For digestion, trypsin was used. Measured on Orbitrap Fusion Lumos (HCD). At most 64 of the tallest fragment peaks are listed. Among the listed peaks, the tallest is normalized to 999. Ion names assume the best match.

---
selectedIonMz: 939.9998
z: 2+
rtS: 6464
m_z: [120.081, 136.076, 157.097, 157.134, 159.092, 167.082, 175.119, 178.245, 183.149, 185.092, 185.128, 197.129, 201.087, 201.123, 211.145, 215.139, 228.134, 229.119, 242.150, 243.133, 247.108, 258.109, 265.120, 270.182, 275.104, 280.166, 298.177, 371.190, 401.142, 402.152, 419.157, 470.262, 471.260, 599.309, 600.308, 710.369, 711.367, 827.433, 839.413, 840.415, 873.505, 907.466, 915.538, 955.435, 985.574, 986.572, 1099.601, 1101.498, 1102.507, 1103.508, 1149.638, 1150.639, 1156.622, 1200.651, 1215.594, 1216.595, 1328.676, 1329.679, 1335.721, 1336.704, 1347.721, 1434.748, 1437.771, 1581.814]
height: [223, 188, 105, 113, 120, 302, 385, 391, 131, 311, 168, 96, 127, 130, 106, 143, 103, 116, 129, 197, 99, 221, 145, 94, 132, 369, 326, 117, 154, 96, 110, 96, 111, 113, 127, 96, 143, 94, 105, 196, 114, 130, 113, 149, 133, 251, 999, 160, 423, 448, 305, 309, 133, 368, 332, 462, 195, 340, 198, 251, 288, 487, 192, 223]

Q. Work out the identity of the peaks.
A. imm F at 120.081, a(2) at 157.097, b(2)-H2O at 167.082, y(1) at 175.119, b(2) at 185.092, a(3) at 270.182, b(3)-H2O at 280.166, b(3) at 298.177, y(7) at 873.505, y(9) at 1099.601, y(10) at 1200.651, y(11) at 1347.721, y(12) at 1434.748, y(13) at 1581.814

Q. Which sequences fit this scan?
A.
1. PSLFSFTPEEILETIR (near certain)